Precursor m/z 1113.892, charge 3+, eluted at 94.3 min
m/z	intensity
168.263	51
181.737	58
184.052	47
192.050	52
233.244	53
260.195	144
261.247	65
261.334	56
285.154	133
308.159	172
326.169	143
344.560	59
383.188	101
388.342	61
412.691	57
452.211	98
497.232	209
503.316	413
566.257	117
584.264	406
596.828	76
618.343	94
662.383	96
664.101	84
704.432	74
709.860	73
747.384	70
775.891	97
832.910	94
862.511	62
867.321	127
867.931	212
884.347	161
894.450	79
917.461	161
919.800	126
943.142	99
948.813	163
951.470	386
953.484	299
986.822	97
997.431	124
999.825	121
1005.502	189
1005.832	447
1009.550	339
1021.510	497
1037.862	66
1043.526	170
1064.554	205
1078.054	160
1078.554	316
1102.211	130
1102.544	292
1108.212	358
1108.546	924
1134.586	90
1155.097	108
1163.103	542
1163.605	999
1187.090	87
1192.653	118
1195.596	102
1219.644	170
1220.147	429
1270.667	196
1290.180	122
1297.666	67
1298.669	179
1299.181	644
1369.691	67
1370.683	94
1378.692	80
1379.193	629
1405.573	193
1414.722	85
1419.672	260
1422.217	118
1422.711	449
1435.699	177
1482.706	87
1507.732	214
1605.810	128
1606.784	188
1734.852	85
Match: [-17.0265]-QTIGNSC[+57.0215]GTIGLIHAVANNQDKLGFEDGSVLK (very strong)
PTMs: cyclisation to pyroglutamate on the N-terminus and carbamidomethylation on C7; Monoisotopic mass: 3338.6565 Da; Intensity explained: 61%; Bond coverage: 21 of 31; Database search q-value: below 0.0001
Peak identities: 260.195: y2, 285.154: internal IGN, 308.159: b3-18, 326.169: b3, 383.188: b4, 497.232: b5, 503.316: y5, 566.257: b6-18, 584.264: b6, 596.828: y11^2, 618.343: y6, 709.860: y13-17^2, 747.384: y7, 867.931: y16^2, 884.347: b9-18, 894.450: y8, 917.461: y17^2, 951.470: y9, 997.431: b10-18, 1005.502: y29^3, 1005.832: y29^3 isotope, 1021.510: y19^2, 1064.554: y10, 1078.054: y20^2, 1078.554: y20^2 isotope, 1108.212: precursor-17^3, 1108.546: precursor-17^3 isotope, 1134.586: y21^2, 1163.103: y22^2, 1163.605: y22^2 isotope, 1192.653: y11, 1219.644: y23^2, 1220.147: y23^2 isotope, 1290.180: y25-17^2, 1298.669: y25^2, 1369.691: y26-18^2, 1378.692: y26^2, 1422.217: y27^2, 1435.699: b14, 1507.732: y29^2, 1605.810: b16, 1734.852: y16

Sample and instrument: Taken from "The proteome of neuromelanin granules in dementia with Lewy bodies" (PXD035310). Sample origin: Homo sapiens. Cleaved with trypsin. MS instrument: Orbitrap Fusion Lumos | fragmentation: HCD.